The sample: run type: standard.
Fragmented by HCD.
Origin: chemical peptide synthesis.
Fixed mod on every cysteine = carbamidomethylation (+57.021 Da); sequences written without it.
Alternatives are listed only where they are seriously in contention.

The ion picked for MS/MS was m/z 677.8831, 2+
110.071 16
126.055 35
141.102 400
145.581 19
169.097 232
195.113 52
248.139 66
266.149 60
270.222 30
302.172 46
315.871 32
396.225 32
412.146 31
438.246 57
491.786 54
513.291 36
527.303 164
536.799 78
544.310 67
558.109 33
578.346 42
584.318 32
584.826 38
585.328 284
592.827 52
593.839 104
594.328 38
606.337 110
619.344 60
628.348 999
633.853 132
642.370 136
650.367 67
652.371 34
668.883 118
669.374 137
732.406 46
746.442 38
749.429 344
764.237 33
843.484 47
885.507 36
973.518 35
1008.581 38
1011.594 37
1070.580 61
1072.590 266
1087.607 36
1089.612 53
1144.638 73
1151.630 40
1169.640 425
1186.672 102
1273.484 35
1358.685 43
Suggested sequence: APPPSRPPPRPSV [99%]
Mass error: -0.1 ppm
Observed mass: 1353.752 Da
Residues the ladder does not order: P4-R6, P8-R10, P11-S12
What each peak is: 302.172 = y3, 652.371 = y6, 749.429 = y7, 1089.612 = y10, 1186.672 = y11, 593.839 = y11++, 642.370 = y12++, 169.097 = b2, 266.149 = b3, 606.337 = b6, 527.303 = b10++, 619.344 = b12++, 732.406 = y7-NH3, 1072.590 = y10-NH3, 536.799 = y10-NH3++, 1169.640 = y11-NH3, 584.826 = y11-H2O++, 585.328 = y11-NH3++, 633.853 = y12-NH3++, 248.139 = b3-H2O, 141.102 = a2, 578.346 = a6, 668.883 = precursor-H2O++, 669.374 = precursor-NH3++, 195.113 = PP internal, 438.246 = PPSR internal